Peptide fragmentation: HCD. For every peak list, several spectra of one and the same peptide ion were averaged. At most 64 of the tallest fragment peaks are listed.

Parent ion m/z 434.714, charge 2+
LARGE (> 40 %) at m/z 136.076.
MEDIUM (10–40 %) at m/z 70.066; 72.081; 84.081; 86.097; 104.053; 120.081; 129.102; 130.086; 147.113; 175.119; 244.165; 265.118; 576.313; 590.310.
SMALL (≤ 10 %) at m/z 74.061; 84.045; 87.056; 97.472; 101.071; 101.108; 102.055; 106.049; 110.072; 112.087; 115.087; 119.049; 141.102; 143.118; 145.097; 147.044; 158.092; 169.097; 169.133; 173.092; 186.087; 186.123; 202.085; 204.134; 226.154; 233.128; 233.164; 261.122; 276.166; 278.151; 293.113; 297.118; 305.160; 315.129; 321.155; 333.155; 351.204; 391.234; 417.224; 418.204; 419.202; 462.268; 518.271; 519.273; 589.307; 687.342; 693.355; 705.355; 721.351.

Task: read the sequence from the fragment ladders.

Given a precursor m/z of 434.714 and a charge of 2+, the neutral mass equals 867.413 Da.

The y ladder begins at 19.018 (water plus a proton) and is read from the C-terminus:
y1 147.113: +128.095 = K
y2 244.165: +97.052 = P
y3 391.234: +147.069 = F
y4 462.268: +71.034 = A
y5 576.313: +114.045 = N
y6 705.355: +129.042 = E
From the final y ion to the whole peptide (MH+): 163.07 = Y

Spectrum assigned to YENAFPK (calc. 867.413 Da).

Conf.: 0.99
Explained peaks: {"y1 +K": 147.113, "y2 +P": 244.165, "y3 +F": 391.234, "y4 +A": 462.268, "y5 +N": 576.313, "y6 +E": 705.355, "b2 +YE": 293.113, "y1-H2O": 129.102, "y1-NH3": 130.086, "y2-H2O": 226.154, "y6-H2O": 687.342, "a2": 265.118, "internal-NA-CO": 158.092, "internal-NA": 186.087, "internal-ENA-H2O": 297.118, "internal-ENA": 315.129, "internal-NAF": 333.155, "imm(P)": 70.066, "imm(E-H2O)": 84.045, "imm(K-NH3)": 84.081, "imm(N)": 87.056, "imm(K)": 101.108, "imm(E)": 102.055, "imm(F)": 120.081, "imm(Y)": 136.076}